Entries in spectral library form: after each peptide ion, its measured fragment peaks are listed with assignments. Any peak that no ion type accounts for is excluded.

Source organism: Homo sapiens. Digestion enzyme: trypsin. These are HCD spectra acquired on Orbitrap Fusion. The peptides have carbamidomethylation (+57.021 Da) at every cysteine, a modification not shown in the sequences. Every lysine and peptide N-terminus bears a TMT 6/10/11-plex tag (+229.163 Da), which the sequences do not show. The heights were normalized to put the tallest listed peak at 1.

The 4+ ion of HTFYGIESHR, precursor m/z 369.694
picco 120.080: 1.00 imm F
picco 136.075: 0.95 imm Y
picco 156.592: 0.10 y2²⁺
picco 158.091: 0.04 y1-NH3
picco 175.118: 0.50 y1
picco 184.117: 0.17 b1²⁺
picco 193.097: 0.05 internal YG-CO
picco 200.108: 0.09 y3²⁺
picco 221.091: 0.05 internal YG
picco 225.099: 0.11 internal SH
picco 230.170: 0.31 tag ion
picco 234.643: 0.10 b2²⁺
picco 255.624: 0.10 y4-H2O²⁺
picco 283.142: 0.07 internal FY-CO
picco 295.150: 0.05 y2-NH3
picco 299.170: 0.09 b3-H2O²⁺
picco 308.175: 0.09 b3²⁺
picco 311.140: 0.04 internal FY
picco 312.176: 0.23 y2
picco 339.235: 0.12 a1
picco 367.228: 0.36 b1
picco 399.210: 0.45 y3
picco 409.213: 0.06 b5-H2O²⁺
picco 450.268: 0.09 b2-H2O
picco 468.278: 0.34 b2
picco 510.242: 0.18 y4-H2O
picco 528.251: 0.31 y4
picco 597.334: 0.08 b3-H2O
picco 615.346: 0.15 b3
picco 641.335: 0.07 y5
picco 698.356: 0.27 y6
picco 835.429: 0.14 b5
Conf.: 0.99

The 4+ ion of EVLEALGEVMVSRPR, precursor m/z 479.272
picco 175.119: 0.11 y1
picco 230.170: 0.39 tag ion
picco 272.171: 0.09 y2
picco 286.140: 0.20 internal GEV
picco 359.210: 0.32 b1
picco 422.743: 0.18 y7²⁺
picco 430.286: 1.00 a2
picco 458.281: 0.53 b2
picco 498.276: 0.10 y4-NH3
picco 515.300: 0.09 y4
picco 515.776: 0.53 y9²⁺
picco 571.362: 0.34 b3
picco 597.346: 0.14 y5-NH3
picco 607.834: 0.09 y11²⁺
picco 614.373: 0.08 y5
picco 700.406: 0.40 b4
picco 728.385: 0.14 y6-NH3
picco 745.416: 0.07 y6
picco 771.441: 0.18 b5
Conf.: 0.99